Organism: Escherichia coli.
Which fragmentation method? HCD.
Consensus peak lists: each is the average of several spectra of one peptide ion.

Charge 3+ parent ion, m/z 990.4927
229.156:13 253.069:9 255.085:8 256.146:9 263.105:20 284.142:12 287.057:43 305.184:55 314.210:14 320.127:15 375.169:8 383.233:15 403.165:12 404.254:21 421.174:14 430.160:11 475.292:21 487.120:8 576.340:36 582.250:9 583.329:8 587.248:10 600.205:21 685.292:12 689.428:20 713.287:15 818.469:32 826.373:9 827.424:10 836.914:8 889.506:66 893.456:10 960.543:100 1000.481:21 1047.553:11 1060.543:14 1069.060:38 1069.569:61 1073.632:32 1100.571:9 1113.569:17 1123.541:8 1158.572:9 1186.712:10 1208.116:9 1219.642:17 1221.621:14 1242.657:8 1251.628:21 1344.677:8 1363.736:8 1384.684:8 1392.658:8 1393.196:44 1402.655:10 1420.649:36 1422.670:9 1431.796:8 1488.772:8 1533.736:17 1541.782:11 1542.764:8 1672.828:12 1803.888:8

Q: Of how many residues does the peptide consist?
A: 28 amino acid residues.

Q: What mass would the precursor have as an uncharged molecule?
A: 2968.456 Da, found by subtracting 1.00728 from the m/z and multiplying the difference by 3.

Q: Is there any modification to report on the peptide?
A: Yes. Modification list: oxidation on M15.

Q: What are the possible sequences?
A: FDGTPWSTDKDGIIM(ox)CLLAAEITAVTGK - 99%

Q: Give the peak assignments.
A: 256.146: internal-PW-CO | 263.105: b2 | 284.142: internal-PW | 305.184: y3 | 320.127: b3 | 375.169: internal-WST | 403.165: b4-H2O | 404.254: y4 | 421.174: b4 | 475.292: y5 | 576.340: y6 | 587.248: internal-PWSTD | 689.428: y7 | 818.469: y8 | 889.506: y9 | 960.543: y10 | 1073.632: y11 | 1186.712: y12 | 1392.658: a13 | 1420.649: b13 | 1533.736: b14

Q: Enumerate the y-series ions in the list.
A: y3, y4, y5, y6, y7, y8, y9, y10, y11 and y12.